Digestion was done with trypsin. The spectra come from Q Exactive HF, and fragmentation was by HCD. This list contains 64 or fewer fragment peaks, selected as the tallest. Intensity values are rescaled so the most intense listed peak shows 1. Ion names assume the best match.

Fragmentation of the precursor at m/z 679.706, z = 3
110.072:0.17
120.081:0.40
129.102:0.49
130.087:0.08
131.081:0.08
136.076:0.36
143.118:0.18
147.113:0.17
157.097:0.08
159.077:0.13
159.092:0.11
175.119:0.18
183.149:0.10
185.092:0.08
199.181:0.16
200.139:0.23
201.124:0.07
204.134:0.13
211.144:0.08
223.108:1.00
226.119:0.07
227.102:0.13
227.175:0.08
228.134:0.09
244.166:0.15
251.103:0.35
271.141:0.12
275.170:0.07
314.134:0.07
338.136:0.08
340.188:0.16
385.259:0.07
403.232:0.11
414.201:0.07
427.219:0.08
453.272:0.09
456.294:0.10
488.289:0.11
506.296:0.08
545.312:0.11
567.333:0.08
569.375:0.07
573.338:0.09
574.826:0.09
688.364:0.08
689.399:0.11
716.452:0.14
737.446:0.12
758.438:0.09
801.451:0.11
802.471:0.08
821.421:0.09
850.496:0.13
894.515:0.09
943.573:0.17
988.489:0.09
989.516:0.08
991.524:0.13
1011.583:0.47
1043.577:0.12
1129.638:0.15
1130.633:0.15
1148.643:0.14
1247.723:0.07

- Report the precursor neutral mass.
  Neutral mass = 3 × (m/z − 1.00728) = 2036.096 Da.

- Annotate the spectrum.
  110.072 is imm. H | 129.102 is y1-H2O | 130.087 is y1-NH3 | 136.076 is imm. Y | 147.113 is y1 | 157.097 is internal-VG | 183.149 is internal-PL-CO | 185.092 is internal-SP | 199.181 is internal-LI-CO | 204.134 is y2 | 211.144 is internal-PL | 223.108 is a2 | 227.102 is internal-PE | 227.175 is internal-LI | 228.134 is internal-AVG | 251.103 is b2 | 275.170 is y3 | 314.134 is internal-SPE | 338.136 is b3 | 340.188 is internal-PEL | 403.232 is y5 | 427.219 is internal-SPEL | 453.272 is internal-PELI | 506.296 is y11++ | 567.333 is y17+++ | 573.338 is y7 | 574.826 is y12++ | 688.364 is y8 | 689.399 is internal-PELIVH | 737.446 is y15++ | 801.451 is y9 | 850.496 is y17++ | 1011.583 is y11 | 1130.633 is y12-H2O | 1148.643 is y12 | 1247.723 is y13

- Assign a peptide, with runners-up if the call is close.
  1. SYSPELIVHPLLDAVGAAGK (confidence 0.99)